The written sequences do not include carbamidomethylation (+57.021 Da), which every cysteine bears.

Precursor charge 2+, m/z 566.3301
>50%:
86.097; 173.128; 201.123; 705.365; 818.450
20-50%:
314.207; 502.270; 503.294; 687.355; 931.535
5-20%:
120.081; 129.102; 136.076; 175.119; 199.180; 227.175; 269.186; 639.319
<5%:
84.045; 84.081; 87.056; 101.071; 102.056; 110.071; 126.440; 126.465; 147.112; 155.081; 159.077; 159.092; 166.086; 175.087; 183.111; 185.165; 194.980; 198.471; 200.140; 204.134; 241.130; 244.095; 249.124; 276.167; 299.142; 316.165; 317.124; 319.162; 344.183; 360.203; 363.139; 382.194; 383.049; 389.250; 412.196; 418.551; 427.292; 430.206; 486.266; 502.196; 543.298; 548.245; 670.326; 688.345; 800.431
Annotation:
m/z 175.119: y1
m/z 276.167: y2
m/z 389.250: y3
m/z 503.294: y4
m/z 705.365: y5
m/z 818.450: y6
m/z 931.535: y7
m/z 201.123: b2
m/z 314.207: b3
m/z 427.292: b4
m/z 486.266: y4-NH3
m/z 687.355: y5-H2O
m/z 688.345: y5-NH3
m/z 344.183: y5-H2O++
m/z 183.111: b2-H2O
m/z 173.128: a2
m/z 199.180: internal-LI-CO
m/z 227.175: internal-LI
m/z 316.165: internal-IW[Oxidation]
m/z 317.124: internal-W[Oxidation]N
m/z 430.206: internal-IW[Oxidation]N
m/z 86.097: immonium L/I
m/z 87.056: immonium N
m/z 159.092: immonium W
Leading candidate: SLIIW[Oxidation]NLTR, probability 90%
Molecular formula: C52H86N14O14
Calculated mass: 1130.6448 Da
Mass error: +0.8 ppm
Share of listed intensity explained: 83%
Protein match: Guanine nucleotide-binding protein subunit beta-like protein (SMACR_07639, A0A8S9A073)
Protein's organism: Sordaria macrospora

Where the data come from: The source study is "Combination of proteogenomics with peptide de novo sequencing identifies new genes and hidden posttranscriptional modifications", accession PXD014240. Taxonomy: Sordaria macrospora. Conditions of this sample: strain: R19027 (wild type); genotype: wild type; genome: PRJNA391581; material: mycelium; time: 7 days; medium: BMM liquid medium; method: trypsin digestion, pH 8. For digestion, trypsin was used.